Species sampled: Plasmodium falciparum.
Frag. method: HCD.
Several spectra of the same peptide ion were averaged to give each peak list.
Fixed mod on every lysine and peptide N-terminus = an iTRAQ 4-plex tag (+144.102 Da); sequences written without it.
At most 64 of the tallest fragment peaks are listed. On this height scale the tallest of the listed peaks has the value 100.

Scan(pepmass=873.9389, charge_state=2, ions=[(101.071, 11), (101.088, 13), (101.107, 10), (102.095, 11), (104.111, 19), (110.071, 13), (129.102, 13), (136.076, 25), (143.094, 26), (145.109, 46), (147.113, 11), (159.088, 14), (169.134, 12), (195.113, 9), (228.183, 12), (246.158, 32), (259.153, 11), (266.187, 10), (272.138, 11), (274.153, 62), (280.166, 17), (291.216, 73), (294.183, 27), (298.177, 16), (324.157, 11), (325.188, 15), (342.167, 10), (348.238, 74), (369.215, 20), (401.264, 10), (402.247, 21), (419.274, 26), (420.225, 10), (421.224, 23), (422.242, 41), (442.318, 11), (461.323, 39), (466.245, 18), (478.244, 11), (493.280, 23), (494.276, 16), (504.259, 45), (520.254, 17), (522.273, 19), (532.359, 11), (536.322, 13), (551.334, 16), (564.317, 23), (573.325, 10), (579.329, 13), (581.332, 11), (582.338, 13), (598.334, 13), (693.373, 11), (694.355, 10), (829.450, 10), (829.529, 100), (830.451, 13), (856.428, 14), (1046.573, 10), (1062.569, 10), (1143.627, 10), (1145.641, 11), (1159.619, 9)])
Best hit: EFT(+79.97)PPVQAAYQK
Conf.: firm
Chemical formula: C72[13C]6H120N17[15N]2O24P
Calculated mass: 1745.8633 Da
Order not shown by the fragments: P4-A9
Annotation: {"y1": 291.22, "y2": 419.27, "y3": 582.34, "y9": 1145.64, "y9++": 573.33, "b1": 274.15, "b2": 421.22, "y2-H2O": 401.26, "y2-NH3": 402.25, "b3-H3PO4": 504.26, "a1": 246.16, "int(PPV)": 294.18, "int(PVQ)": 325.19, "int(PPVQ)": 422.24, "int(PPVQA)": 493.28, "int(PPVQAA)": 564.32, "immonium Q": 101.07, "immonium Y": 136.08, "tag ion": 145.11, "int(PPVQA) 13C": 494.28}